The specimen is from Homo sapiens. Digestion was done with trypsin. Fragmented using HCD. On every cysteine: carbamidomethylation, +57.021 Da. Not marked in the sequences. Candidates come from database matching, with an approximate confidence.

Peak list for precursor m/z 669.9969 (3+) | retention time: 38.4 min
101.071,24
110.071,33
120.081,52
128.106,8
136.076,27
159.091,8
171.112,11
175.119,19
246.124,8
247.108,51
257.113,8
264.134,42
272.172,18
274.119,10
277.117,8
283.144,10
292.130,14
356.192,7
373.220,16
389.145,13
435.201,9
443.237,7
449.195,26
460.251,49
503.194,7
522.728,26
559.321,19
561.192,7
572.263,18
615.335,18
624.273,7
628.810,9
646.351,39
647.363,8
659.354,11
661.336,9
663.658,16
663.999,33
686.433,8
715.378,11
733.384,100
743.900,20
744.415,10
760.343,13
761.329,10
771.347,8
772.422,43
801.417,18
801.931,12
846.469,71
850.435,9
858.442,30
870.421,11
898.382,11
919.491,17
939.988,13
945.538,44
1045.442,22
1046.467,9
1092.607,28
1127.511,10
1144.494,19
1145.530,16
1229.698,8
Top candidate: QYNDGLSHFVISSVSPTR at M+1 - leaning or QYN[+0.9840]DGLSHFVISSVSPTR - doubtful or Q[+0.9840]YNDGLSHFVISSVSPTR - doubtful
Source protein: Laminin subunit alpha-4 (LAMA4, Q16363) | Measured neutral mass: 2006.969 Da (M+1 peak)
Assignments, taking the likeliest candidate: 101.07 (a1), 110.07 (imm. H), 120.08 (imm. F), 136.08 (imm. Y), 171.11 (internal-GL), 175.12 (y1), 264.13 (a2), 274.12 (b2-H2O), 292.13 (b2), 356.19 (y3-NH3), 373.22 (y3), 389.15 (b3-NH3), 449.20 (b8-H2O(2+)), 460.25 (y4), 503.19 (b4-H2O), 522.73 (b9-H2O(2+)), 559.32 (y5), 561.19 (b5-NH3), 572.26 (b10-H2O(2+)), 615.34 (y11(2+)), 628.81 (b11-H2O(2+)), 646.35 (y6), 664.00 (parent-NH3(3+)), 715.38 (y7-H2O), 733.38 (y7), 743.90 (y14(2+)), 801.42 (y15(2+)), 846.47 (y8), 858.44 (y16(2+)), 945.54 (y9), 1045.44 (b9-NH3), 1092.61 (y10)